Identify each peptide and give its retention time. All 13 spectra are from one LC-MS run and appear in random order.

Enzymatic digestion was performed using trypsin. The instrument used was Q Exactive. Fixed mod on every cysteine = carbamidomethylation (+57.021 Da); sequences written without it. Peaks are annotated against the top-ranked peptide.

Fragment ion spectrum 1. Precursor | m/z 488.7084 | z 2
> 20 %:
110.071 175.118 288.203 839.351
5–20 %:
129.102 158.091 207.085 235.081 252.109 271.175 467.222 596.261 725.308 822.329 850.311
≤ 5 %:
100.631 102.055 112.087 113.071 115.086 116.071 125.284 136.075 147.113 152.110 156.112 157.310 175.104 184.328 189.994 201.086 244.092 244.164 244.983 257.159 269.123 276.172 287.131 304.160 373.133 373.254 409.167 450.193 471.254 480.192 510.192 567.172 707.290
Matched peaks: {"imm. E": 102.06, "imm. H": 110.07, "imm. R-NH3": 112.09, "imm. Y": 136.08, "y1-NH3+": 158.09, "y1+": 175.12, "b2-NH3+": 235.08, "internal NE": 244.09, "b2+": 252.11, "y2-NH3+": 287.13, "y2+": 304.16, "internal NEE": 373.13, "y3-NH3+": 450.19, "y3+": 467.22, "p-NH3++": 480.19, "b4+": 510.19, "y4+": 596.26, "y5-H2O+": 707.29, "y5+": 725.31, "y6-NH3+": 822.33, "y6+": 839.35}
Suggested sequence: HNEEYER
Assignment confidence: 0.99
Competing matches: none found
Retention time: 9.7 min

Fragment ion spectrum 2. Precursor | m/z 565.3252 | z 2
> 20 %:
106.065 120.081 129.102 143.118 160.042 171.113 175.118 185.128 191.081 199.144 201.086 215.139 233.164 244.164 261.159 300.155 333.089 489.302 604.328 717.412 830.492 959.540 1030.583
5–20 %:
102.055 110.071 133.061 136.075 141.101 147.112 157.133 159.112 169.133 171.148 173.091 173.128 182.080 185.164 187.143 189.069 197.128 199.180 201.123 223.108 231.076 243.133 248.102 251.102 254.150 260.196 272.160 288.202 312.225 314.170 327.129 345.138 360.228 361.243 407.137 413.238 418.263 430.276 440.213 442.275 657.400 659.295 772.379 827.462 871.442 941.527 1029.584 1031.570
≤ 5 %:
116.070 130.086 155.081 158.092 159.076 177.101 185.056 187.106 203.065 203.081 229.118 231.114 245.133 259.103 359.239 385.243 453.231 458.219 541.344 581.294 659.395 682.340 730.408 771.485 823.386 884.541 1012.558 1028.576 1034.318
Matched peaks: {"imm. E": 102.06, "y1-H2O+": 129.10, "y1-NH3+": 130.09, "a2+": 143.12, "y1+": 147.11, "b2+": 171.11, "y2+": 260.20, "a3+": 272.16, "b3+": 300.16, "internal AEL": 314.17, "internal DAGT": 345.14, "y3+": 361.24, "a4+": 385.24, "b4+": 413.24, "y4+": 418.26, "y5+": 489.30, "y6+": 604.33, "y7+": 717.41, "y8+": 830.49, "y9-H2O+": 941.53, "y9+": 959.54, "y10-H2O+": 1012.56, "y10+": 1030.58}
Suggested sequence: VAELIDAGTLK
Assignment confidence: 0.99
Competing matches: none found
Retention time: 47.0 min

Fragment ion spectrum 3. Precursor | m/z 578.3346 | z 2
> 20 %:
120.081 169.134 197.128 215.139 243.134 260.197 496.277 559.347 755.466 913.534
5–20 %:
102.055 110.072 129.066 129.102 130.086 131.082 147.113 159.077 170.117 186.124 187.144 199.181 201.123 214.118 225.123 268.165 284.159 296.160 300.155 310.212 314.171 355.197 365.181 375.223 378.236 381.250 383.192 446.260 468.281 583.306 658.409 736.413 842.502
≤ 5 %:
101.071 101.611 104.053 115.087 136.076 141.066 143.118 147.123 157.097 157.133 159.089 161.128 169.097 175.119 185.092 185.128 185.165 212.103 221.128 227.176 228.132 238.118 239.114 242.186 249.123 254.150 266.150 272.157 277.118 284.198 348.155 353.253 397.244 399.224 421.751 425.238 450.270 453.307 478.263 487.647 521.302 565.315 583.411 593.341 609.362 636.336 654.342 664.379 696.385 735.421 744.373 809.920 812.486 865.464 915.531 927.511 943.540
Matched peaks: {"a1+": 102.06, "y1-H2O+": 129.10, "y1-NH3+": 130.09, "internal AS-CO": 131.08, "internal AS-H2O": 141.07, "y1+": 147.11, "internal SP-CO": 157.10, "internal IA-CO": 157.13, "internal AS": 159.08, "internal PV-CO": 169.13, "internal SP": 185.09, "internal IA": 185.13, "internal PV": 197.13, "a2+": 215.14, "b2-H2O+": 225.12, "y2-H2O+": 242.19, "b2+": 243.13, "y2+": 260.20, "internal SPV-H2O": 266.15, "internal SPV": 284.16, "internal VLA": 284.20, "b3-H2O+": 296.16, "internal LAD": 300.16, "internal PVL": 310.21, "b3+": 314.17, "internal ASPV": 355.20, "y3+": 375.22, "y7++": 378.24, "internal PVLA": 381.25, "b4-H2O+": 383.19, "internal SPVL": 397.24, "internal VLAD": 399.22, "y8++": 421.75, "y4+": 446.26, "internal PVLAD": 496.28, "y5+": 559.35, "internal PVLADI": 609.36, "y6+": 658.41, "y7+": 755.47, "y8+": 842.50, "y9+": 913.53}
Suggested sequence: EIASPVLADIK
Assignment confidence: 0.99
Competing matches: none found
Retention time: 51.1 min

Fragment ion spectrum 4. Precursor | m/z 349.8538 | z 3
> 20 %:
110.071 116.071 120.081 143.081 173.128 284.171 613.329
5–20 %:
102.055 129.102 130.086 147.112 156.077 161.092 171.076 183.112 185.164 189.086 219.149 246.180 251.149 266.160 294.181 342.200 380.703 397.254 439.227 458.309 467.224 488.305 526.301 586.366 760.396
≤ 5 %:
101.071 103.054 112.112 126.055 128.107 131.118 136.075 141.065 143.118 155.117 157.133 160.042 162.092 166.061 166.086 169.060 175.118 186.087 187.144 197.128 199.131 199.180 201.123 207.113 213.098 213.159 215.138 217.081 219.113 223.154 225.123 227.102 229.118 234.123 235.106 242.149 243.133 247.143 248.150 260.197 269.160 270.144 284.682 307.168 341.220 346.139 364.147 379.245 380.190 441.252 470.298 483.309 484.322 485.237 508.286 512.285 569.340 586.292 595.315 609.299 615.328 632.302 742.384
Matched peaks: {"imm. E": 102.06, "imm. H": 110.07, "imm. F": 120.08, "y1-H2O+": 129.10, "y1-NH3+": 130.09, "y1+": 147.11, "a2+": 161.09, "b2-H2O+": 171.08, "internal TV-CO": 173.13, "internal TV-H2O": 183.11, "b2+": 189.09, "y3++": 199.13, "internal TV": 201.12, "internal FS-CO": 207.11, "internal EL-CO": 215.14, "internal SE": 217.08, "internal VF-CO": 219.15, "internal LH-CO": 223.15, "internal EL-H2O": 225.12, "internal FS": 235.11, "internal EL": 243.13, "internal VF": 247.14, "internal LH": 251.15, "y2-H2O+": 266.16, "b3-H2O+": 270.14, "y2+": 284.17, "y5++": 307.17, "internal FSE-H2O": 346.14, "internal FSE": 364.15, "y3-H2O+": 379.25, "internal ELH": 380.19, "y6++": 380.70, "y3+": 397.25, "internal SELH": 467.22, "y4-H2O+": 508.29, "y4+": 526.30, "y5-H2O+": 595.32, "y5+": 613.33, "y6-H2O+": 742.38, "y6+": 760.40}
Suggested sequence: STVFSELHK
Assignment confidence: 0.99
Competing matches: none found
Retention time: 33.7 min

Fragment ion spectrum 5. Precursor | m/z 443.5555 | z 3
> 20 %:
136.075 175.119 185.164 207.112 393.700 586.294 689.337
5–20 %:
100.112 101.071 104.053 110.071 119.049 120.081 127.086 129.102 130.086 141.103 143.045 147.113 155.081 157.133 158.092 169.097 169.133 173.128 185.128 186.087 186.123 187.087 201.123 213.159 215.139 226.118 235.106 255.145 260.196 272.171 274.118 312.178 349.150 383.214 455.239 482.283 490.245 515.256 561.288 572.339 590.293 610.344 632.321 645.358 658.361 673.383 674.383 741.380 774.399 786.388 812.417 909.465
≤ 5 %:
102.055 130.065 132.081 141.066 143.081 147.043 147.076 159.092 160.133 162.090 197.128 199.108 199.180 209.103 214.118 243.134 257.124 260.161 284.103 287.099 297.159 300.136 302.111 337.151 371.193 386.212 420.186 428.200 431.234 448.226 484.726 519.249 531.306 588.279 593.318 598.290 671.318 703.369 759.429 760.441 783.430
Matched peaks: {"imm. Q": 101.07, "imm. M": 104.05, "imm. H": 110.07, "imm. Y": 136.08, "y1-NH3+": 158.09, "y1+": 175.12, "a2+": 207.11, "b2+": 235.11, "internal ANA": 257.12, "y5-NH3++": 297.16, "internal PAM": 300.14, "y2+": 312.18, "b3+": 349.15, "y6++": 371.19, "y3+": 383.21, "b4+": 420.19, "y8++": 455.24, "y4+": 482.28, "b6+": 588.28, "y5-NH3+": 593.32, "y5+": 610.34, "y6+": 741.38, "y7+": 812.42, "y8+": 909.47}
Suggested sequence: YANAPAMQVAHR
Assignment confidence: 0.99
Competing matches: none found
Retention time: 25.3 min

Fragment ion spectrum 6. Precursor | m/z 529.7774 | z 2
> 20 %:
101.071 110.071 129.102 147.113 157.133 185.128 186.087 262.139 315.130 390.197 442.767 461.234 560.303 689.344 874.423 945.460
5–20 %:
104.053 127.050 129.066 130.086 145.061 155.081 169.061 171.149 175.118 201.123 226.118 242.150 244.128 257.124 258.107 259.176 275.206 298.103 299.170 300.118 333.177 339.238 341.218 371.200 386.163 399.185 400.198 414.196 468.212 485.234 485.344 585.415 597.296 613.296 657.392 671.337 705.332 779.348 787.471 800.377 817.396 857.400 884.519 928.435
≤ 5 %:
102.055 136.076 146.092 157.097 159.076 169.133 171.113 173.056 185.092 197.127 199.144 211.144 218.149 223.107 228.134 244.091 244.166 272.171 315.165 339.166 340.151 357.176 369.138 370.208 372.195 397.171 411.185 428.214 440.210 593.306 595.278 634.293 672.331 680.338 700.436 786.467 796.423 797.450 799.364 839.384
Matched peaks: {"imm. Q": 101.07, "imm. E": 102.06, "internal AG": 129.07, "y1-H2O+": 129.10, "y1-NH3+": 130.09, "y1+": 147.11, "a2+": 157.13, "internal VA": 171.11, "b2+": 185.13, "internal GQ": 186.09, "internal VAG": 228.13, "b3+": 242.15, "internal GAD": 244.09, "y2-H2O+": 244.13, "internal AGQ": 257.12, "internal QE": 258.11, "y2+": 262.14, "internal VAGA": 299.17, "internal GQE": 315.13, "y3-H2O+": 315.17, "y3+": 333.18, "internal QEV-H2O": 339.17, "internal QEV": 357.18, "b4+": 370.21, "internal AGQE": 386.16, "y4+": 390.20, "y8-H2O++": 400.20, "internal GQEV": 414.20, "internal QEVA": 428.21, "y5+": 461.23, "y6+": 560.30, "y7-H2O+": 671.34, "y7+": 689.34, "y8-NH3+": 800.38, "y8+": 817.40, "y9-NH3+": 857.40, "y9+": 874.42, "y10-NH3+": 928.44, "y10+": 945.46}
Suggested sequence: IAGQEVAGADK
Assignment confidence: 0.99
Competing matches: none found
Retention time: 17.4 min

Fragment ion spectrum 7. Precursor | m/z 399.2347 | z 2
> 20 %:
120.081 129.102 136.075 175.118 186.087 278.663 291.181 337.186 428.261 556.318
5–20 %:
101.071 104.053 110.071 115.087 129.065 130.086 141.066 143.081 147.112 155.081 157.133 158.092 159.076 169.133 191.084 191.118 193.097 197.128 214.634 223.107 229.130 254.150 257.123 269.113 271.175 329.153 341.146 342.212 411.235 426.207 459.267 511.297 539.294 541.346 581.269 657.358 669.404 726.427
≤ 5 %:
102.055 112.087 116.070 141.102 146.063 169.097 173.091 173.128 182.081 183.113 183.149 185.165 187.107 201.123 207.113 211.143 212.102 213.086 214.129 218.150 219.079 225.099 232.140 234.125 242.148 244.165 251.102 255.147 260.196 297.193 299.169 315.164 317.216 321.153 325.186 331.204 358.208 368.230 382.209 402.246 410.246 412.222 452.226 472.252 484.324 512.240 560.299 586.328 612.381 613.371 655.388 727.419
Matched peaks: {"a2+": 101.07, "imm. R-NH3": 112.09, "b2+": 129.07, "a3+": 158.09, "y1+": 175.12, "b3+": 186.09, "y2-H2O+": 214.13, "y4++": 214.63, "a4+": 229.13, "y2+": 232.14, "internal GAL": 242.15, "internal PVG": 254.15, "b4+": 257.12, "y5++": 271.18, "internal GGAL": 299.17, "y3+": 331.20, "y4-NH3+": 411.24, "y4+": 428.26, "y5+": 541.35, "y6+": 612.38, "y7+": 669.40, "y8+": 726.43}
Suggested sequence: AGGALPVGR
Assignment confidence: 0.99
Competing matches: none found
Retention time: 23.9 min

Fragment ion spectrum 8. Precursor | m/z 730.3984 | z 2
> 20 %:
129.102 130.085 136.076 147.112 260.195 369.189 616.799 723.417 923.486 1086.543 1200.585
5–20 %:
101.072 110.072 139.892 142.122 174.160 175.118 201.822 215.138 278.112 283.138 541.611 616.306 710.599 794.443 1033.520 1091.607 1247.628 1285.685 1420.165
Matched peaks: {"imm. Q": 101.07, "y1-H2O+": 129.10, "y1-NH3+": 130.09, "imm. Y": 136.08, "y1+": 147.11, "y2+": 260.20, "internal YN": 278.11, "b3+": 369.19, "b6+": 723.42, "b7+": 794.44, "b8+": 923.49, "b9+": 1086.54, "y9+": 1091.61, "b10+": 1200.59, "y11-H2O+": 1285.69}
Suggested sequence: RPDILQAEYNLK
Assignment confidence: 0.99
Competing matches: none found
Retention time: 44.9 min

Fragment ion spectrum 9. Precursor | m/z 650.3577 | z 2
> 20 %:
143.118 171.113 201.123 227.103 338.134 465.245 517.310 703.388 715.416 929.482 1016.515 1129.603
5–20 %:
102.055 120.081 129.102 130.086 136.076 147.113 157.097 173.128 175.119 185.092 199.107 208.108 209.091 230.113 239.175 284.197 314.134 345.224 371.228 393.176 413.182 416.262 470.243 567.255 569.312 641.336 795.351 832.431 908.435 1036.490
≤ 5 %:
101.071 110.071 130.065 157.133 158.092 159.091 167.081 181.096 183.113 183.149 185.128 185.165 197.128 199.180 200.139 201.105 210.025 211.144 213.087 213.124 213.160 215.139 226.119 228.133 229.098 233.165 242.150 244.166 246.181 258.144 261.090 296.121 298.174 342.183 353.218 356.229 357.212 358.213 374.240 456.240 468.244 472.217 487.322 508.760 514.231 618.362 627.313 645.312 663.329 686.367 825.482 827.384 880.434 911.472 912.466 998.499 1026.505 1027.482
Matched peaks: {"imm. E": 102.06, "a2+": 143.12, "internal SP-CO": 157.10, "y1-NH3+": 158.09, "imm. W": 159.09, "internal SP-H2O": 167.08, "b2+": 171.11, "internal IS-CO": 173.13, "y1+": 175.12, "internal IS-H2O": 183.11, "internal SP": 185.09, "internal VI-CO": 185.17, "internal PE-CO": 199.11, "internal IS": 201.12, "internal PE-H2O": 209.09, "internal VI": 213.16, "internal PE": 227.10, "internal TAG": 230.11, "internal AGI": 242.15, "b3+": 284.20, "internal SPE-H2O": 296.12, "internal ISP": 298.17, "internal SPE": 314.13, "y3+": 345.22, "b4-H2O+": 353.22, "b4+": 371.23, "internal PEW": 413.18, "y4+": 416.26, "y8-H2O++": 456.24, "y8++": 465.25, "y9++": 508.76, "internal PEWT": 514.23, "y5+": 517.31, "y6-NH3+": 686.37, "y6+": 703.39, "y7+": 832.43, "y8-H2O+": 911.47, "y8+": 929.48, "y9-H2O+": 998.50, "y9+": 1016.52, "y10+": 1129.60}
Suggested sequence: AVISPEWTAGIR
Assignment confidence: 0.99
Competing matches: none found
Retention time: 51.5 min

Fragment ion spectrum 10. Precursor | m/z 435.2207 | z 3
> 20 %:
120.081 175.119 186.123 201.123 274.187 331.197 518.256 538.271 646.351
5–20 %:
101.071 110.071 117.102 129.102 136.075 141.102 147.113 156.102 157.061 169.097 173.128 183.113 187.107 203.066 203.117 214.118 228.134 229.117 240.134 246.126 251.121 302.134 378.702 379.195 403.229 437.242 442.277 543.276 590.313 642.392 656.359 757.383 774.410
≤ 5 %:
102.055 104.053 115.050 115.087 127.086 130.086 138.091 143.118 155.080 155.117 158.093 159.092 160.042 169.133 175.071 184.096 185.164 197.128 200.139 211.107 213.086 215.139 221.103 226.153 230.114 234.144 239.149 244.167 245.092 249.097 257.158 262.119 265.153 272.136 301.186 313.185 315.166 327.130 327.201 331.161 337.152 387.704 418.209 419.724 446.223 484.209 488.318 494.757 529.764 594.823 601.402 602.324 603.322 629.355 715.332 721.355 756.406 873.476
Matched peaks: {"imm. Q": 101.07, "imm. E": 102.06, "y1-NH3+": 158.09, "internal SD-CO": 175.07, "y1+": 175.12, "internal VQ-CO": 200.14, "a2+": 201.12, "internal SD": 203.07, "b2-H2O+": 211.11, "internal VQ": 228.13, "b2+": 229.12, "y4-NH3++": 251.12, "y2-NH3+": 257.16, "y2+": 274.19, "internal SDV": 302.13, "y5-NH3++": 315.17, "y6-H2O++": 378.70, "y6-NH3++": 379.20, "y6++": 387.70, "y3+": 403.23, "y7++": 437.24, "y8++": 494.76, "y4+": 518.26, "y9-NH3++": 529.76, "y9++": 538.27, "y5+": 646.35, "y6-NH3+": 757.38, "y6+": 774.41, "y7+": 873.48}
Suggested sequence: DLSDVQKDEVR
Assignment confidence: 0.99
Competing matches: none found
Retention time: 26.6 min

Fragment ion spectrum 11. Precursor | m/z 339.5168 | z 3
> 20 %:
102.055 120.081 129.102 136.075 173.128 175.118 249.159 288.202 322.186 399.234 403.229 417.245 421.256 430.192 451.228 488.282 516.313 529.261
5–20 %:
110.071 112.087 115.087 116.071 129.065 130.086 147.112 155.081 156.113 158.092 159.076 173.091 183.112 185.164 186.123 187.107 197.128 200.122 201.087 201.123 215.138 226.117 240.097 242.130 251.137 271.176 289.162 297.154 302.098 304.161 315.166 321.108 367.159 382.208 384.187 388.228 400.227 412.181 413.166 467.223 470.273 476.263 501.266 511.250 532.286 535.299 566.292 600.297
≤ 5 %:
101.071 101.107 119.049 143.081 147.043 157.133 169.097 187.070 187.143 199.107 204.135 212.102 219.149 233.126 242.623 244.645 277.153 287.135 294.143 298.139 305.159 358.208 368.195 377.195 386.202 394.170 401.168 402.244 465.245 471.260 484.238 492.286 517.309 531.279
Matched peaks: {"a1+": 101.11, "imm. E": 102.06, "imm. R-NH3": 112.09, "y1-NH3+": 158.09, "internal GE-CO": 159.08, "b2-NH3+": 169.10, "internal AE-CO": 173.09, "y1+": 175.12, "b2+": 186.12, "internal GE": 187.07, "y3-H2O++": 200.12, "internal AE": 201.09, "y4++": 244.65, "y2-NH3+": 271.18, "y2+": 288.20, "b3-H2O+": 297.15, "b3-NH3+": 298.14, "internal GED": 302.10, "b3+": 315.17, "y3-H2O+": 399.23, "internal GEDV": 401.17, "b4-H2O+": 412.18, "b4-NH3+": 413.17, "y3+": 417.25, "b4+": 430.19, "y4-H2O+": 470.27, "y4-NH3+": 471.26, "y4+": 488.28, "a5+": 501.27, "b5-H2O+": 511.25, "b5+": 529.26, "b6+": 600.30}
Suggested sequence: KGEDVAELR
Assignment confidence: 0.99
Competing matches: none found
Retention time: 19.6 min

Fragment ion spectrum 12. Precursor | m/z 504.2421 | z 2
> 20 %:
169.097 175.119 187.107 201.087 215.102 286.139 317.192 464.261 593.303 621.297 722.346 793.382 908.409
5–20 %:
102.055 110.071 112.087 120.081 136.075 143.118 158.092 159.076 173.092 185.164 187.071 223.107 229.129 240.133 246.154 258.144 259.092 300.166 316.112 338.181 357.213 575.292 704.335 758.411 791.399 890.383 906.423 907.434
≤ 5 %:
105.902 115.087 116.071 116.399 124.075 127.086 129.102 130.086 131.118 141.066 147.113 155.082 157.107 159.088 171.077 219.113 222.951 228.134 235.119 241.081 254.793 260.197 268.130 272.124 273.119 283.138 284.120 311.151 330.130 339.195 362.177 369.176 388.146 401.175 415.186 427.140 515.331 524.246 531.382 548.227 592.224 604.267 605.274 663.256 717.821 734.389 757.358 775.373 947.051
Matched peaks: {"imm. E": 102.06, "imm. R-NH3": 112.09, "imm. F": 120.08, "y1-H2O+": 157.11, "y1-NH3+": 158.09, "internal DA-CO": 159.08, "internal AE-CO": 173.09, "y1+": 175.12, "internal DA": 187.07, "a2+": 187.11, "internal AE": 201.09, "b2+": 215.10, "internal FA": 219.11, "y2-NH3+": 229.13, "internal EE-H2O": 241.08, "y2+": 246.15, "a3+": 258.14, "internal EE": 259.09, "b3-H2O+": 268.13, "b3+": 286.14, "y3-NH3+": 300.17, "internal DAE": 316.11, "y3+": 317.19, "internal AEE": 330.13, "b4+": 415.19, "y4+": 464.26, "y5-H2O+": 575.29, "y5+": 593.30, "y6-H2O+": 704.34, "y6+": 722.35, "y7-H2O+": 775.37, "y7+": 793.38, "y8+": 908.41}
Suggested sequence: VDAEEFAAR
Assignment confidence: 0.99
Competing matches: none found
Retention time: 32.3 min

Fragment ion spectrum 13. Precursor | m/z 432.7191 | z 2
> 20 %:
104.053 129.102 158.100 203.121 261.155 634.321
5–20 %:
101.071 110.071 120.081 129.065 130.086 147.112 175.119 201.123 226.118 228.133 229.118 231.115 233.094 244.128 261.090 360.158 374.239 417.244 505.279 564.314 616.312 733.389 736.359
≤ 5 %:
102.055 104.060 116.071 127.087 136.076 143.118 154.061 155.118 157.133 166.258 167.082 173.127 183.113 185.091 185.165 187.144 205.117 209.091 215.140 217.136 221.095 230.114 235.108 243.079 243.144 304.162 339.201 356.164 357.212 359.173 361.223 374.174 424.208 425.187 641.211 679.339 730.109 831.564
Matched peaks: {"imm. E": 102.06, "imm. M": 104.05, "y1-H2O+": 129.10, "y1-NH3+": 130.09, "y1+": 147.11, "internal VE-CO": 201.12, "a2+": 203.12, "internal LN": 228.13, "internal VE": 229.12, "b2+": 231.12, "internal EM-CO": 233.09, "internal EM-H2O": 243.08, "y2-H2O+": 243.14, "y2-NH3+": 244.13, "internal EM": 261.09, "y2+": 261.16, "internal EML-H2O": 356.16, "y3-NH3+": 357.21, "internal MLN": 359.17, "b3+": 360.16, "internal EML": 374.17, "y3+": 374.24, "p-NH3++": 424.21, "y4+": 505.28, "y5-H2O+": 616.31, "y5+": 634.32, "y6+": 733.39}
Suggested sequence: MVEMLNK
Assignment confidence: 0.99
Competing matches: none found
Retention time: 31.8 min